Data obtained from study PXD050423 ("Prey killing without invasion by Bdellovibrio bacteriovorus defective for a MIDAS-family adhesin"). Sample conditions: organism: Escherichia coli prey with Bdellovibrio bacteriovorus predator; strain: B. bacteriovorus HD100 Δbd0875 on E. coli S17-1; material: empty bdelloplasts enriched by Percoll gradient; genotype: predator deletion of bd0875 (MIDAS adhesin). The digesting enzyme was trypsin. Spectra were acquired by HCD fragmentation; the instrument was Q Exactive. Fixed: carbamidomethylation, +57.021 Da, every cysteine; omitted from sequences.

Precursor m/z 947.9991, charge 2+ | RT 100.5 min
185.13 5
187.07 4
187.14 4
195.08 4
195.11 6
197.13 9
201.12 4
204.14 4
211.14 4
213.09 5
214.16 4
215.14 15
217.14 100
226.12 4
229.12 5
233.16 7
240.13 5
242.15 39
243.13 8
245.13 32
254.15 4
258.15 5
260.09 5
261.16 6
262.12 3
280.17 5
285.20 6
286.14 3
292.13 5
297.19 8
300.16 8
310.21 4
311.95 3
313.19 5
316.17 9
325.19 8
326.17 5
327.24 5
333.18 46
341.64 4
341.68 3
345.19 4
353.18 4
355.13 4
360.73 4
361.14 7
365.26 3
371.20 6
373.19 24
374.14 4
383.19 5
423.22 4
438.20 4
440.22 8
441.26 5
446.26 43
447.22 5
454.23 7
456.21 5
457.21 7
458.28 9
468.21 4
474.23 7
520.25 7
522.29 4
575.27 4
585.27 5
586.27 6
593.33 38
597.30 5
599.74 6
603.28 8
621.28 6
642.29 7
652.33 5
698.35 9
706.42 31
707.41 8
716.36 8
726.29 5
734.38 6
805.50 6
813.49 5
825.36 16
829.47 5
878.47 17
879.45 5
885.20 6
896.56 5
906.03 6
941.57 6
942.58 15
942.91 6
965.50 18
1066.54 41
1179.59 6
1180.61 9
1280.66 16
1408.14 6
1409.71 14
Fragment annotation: [(333.18, "y3+"), (446.26, "y4+"), (593.33, "y5+"), (706.42, "y6+"), (878.47, "y8+"), (965.50, "y9+"), (1066.54, "y10+"), (1280.66, "y12+"), (1409.71, "y13+"), (245.13, "b2+"), (316.17, "b3+"), (373.19, "b4+"), (716.36, "b7+"), (258.15, "y2-H2O+"), (597.30, "b6-H2O+"), (698.35, "b7-H2O+"), (217.14, "a2+"), (345.19, "a4+"), (185.13, "internal IA"), (187.07, "internal GE"), (187.14, "internal TI-CO"), (197.13, "internal TI-H2O"), (201.12, "internal DL-CO"), (215.14, "internal TI"), (229.12, "internal DL"), (233.16, "internal LF-CO"), (242.15, "internal IAG"), (243.13, "internal LE"), (260.09, "internal SGD"), (261.16, "internal LF"), (286.14, "internal GDL"), (300.16, "internal GLE"), (361.14, "internal TSGD"), (371.20, "internal AGLE"), (447.22, "internal FIGE")]
Peptide matches:
#1 MIAGLETITSGDLFIGEK [99%]
Modifications: none; Chemical formula: C84H139N19O28S; Precursor mass error: +4.2 ppm; Observed mass: 1893.984 Da; Order not shown by the fragments: M1-I2, G11-D12, G16-K18